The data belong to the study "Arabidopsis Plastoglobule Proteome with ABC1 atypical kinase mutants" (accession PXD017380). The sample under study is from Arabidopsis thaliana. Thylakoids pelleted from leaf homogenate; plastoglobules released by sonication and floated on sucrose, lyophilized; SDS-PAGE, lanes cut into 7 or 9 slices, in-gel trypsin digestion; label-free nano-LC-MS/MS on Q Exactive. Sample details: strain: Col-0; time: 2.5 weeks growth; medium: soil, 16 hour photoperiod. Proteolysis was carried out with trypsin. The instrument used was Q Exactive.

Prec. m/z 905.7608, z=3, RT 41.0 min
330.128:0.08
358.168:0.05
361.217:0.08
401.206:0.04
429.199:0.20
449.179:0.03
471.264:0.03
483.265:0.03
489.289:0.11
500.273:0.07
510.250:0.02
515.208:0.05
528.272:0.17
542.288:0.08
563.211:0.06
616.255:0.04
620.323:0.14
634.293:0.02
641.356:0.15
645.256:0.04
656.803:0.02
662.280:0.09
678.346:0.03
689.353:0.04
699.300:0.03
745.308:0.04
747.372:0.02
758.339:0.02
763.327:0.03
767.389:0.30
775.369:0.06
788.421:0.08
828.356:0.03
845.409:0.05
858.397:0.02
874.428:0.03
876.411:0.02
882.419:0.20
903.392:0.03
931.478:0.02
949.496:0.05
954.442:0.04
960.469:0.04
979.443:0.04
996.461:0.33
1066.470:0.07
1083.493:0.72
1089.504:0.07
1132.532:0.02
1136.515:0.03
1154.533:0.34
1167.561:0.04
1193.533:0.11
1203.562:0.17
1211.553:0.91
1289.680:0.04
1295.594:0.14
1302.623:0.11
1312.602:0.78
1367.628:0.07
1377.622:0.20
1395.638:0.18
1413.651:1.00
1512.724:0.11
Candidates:
* VAEEVIFGDENVTTGASNDFMQVSR - 99%
Intensity explained: 79%; Bonds covered: 17 of 24; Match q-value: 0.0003; Measured neutral mass: 2714.261 Da
Annotation:
361.217	y3
401.206	a4
429.199	b4
471.264	y4-H2O
500.273	a5
528.272	b5
620.323	y5
641.356	b6
656.803	y12++
767.389	y6
788.421	b7
882.419	y7
960.469	b9
979.443	y8-NH3
996.461	y8
1066.470	y9-NH3
1083.493	y9
1089.504	b10
1136.515	y10-H2O
1154.533	y10
1193.533	y11-H2O
1203.562	b11
1211.553	y11
1302.623	b12
1312.602	y12
1395.638	y13-H2O
1413.651	y13
1512.724	y14